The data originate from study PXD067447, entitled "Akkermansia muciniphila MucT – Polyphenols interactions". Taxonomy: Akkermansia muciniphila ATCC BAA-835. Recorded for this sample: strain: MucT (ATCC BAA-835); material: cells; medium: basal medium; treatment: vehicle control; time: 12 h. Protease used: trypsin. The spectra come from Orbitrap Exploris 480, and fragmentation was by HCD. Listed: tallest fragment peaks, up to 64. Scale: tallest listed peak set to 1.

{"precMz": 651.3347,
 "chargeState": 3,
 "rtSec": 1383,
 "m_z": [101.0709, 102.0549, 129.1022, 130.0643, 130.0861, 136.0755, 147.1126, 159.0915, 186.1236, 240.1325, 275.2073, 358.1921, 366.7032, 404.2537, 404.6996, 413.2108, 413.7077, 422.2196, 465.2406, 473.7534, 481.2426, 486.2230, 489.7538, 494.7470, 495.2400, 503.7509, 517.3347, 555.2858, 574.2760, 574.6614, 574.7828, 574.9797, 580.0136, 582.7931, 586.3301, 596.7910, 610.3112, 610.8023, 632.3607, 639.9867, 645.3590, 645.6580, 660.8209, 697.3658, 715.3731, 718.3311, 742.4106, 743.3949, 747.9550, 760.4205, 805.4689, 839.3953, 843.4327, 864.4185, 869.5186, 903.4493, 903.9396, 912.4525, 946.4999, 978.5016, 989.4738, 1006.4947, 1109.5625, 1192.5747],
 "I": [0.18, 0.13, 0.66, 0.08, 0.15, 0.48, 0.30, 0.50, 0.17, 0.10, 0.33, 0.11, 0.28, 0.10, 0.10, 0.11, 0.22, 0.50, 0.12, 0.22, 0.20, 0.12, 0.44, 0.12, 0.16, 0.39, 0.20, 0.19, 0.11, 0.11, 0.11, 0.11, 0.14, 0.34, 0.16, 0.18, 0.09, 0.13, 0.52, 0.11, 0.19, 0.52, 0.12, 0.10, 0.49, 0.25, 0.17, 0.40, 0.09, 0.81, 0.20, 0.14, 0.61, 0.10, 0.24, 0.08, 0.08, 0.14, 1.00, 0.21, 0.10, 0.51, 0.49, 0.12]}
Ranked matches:
#1 KRETAEQYWQDLEKK	0.99
Modified residues: none
Molecular formula: C86H134N24O28
Mass error: +1.2 ppm
Share of listed intensity explained: 80%
From protein: Uncharacterized protein (Amuc_1426, B2UKX5)
Taxon: Akkermansia muciniphila
Order not shown by the fragments: R2-A5
Labelled peaks: 147.1126: y1 +K, 275.2073: y2 +K, 404.2537: y3 +E, 517.3347: y4 +L, 632.3607: y5 +D, 760.4205: y6 +Q, 946.4999: y7 +W, 473.7534: y7++, 1109.5625: y8 +Y, 555.2858: y8++, 912.4525: y14++, 586.3301: b5, 715.3731: b6 +E, 358.1921: b6++, 843.4327: b7 +Q, 422.2196: b7++, 1006.4947: b8 +Y, 503.7509: b8++, 1192.5747: b9 +W, 596.7910: b9++, 660.8209: b10++ +Q, 718.3311: b11++ +D, 839.3953: b13++ +LE, 903.4493: b14++ +K, 129.1022: y1-H2O, 130.0861: y1-NH3, 742.4106: y6-H2O, 743.3949: y6-NH3, 465.2406: y7-NH3++, 610.3112: y9-H2O++, 610.8023: y9-NH3++, 903.9396: y14-NH3++, 697.3658: b6-H2O, 413.2108: b7-H2O++, 413.7077: b7-NH3++, 989.4738: b8-NH3, 494.7470: b8-H2O++, 495.2400: b8-NH3++, 978.5016: a8, 645.6580: prec-NH3+++, 486.2230: int. QDLE, 101.0709: Imm-Q, 102.0549: Imm-E, 136.0755: Imm-Y, 159.0915: Imm-W